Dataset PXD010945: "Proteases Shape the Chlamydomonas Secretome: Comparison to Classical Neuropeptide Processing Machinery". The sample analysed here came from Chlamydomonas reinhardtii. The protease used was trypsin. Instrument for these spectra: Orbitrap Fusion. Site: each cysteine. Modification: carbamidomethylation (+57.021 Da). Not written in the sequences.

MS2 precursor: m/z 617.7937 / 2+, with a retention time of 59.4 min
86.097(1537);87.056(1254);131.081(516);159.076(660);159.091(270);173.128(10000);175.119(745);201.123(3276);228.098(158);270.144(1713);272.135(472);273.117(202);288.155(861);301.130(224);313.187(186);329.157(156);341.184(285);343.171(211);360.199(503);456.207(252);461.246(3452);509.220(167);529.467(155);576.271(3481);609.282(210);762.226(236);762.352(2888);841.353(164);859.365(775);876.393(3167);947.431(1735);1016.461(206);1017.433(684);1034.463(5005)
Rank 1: SLSANWDTANR
Estimated confidence: near certain
Other possibilities: n/a
Calculated mass: 1233.5738 Da; Precursor mass error: -0.8 ppm; Intensity explained: 98%; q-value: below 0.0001; Precursor neutral mass: 1233.573 Da
What each peak is:
- 173.128: a2
- 1034.463: y9
- 576.271: y5
- 461.246: y4
- 201.123: b2
- 876.393: y7
- 762.352: y6
- 947.431: y8
- 270.144: b3-H2O
- 86.097: imm(L/I)
- 87.056: imm(N)
- 288.155: b3
- 859.365: y7-NH3
- 175.119: y1
- 1017.433: y9-NH3
- 159.076: internal-SA
- 131.081: internal-SA-CO
- 360.199: y3
- 272.135: y2-NH3
- 341.184: b4-H2O
- 159.091: imm(W)
- 456.207: b5-NH3
- 301.130: internal-NW
- 343.171: y3-NH3
- 609.282: precursor-NH3++
- 1016.461: y9-H2O
- 273.117: internal-SAN
- 509.220: y9-NH3++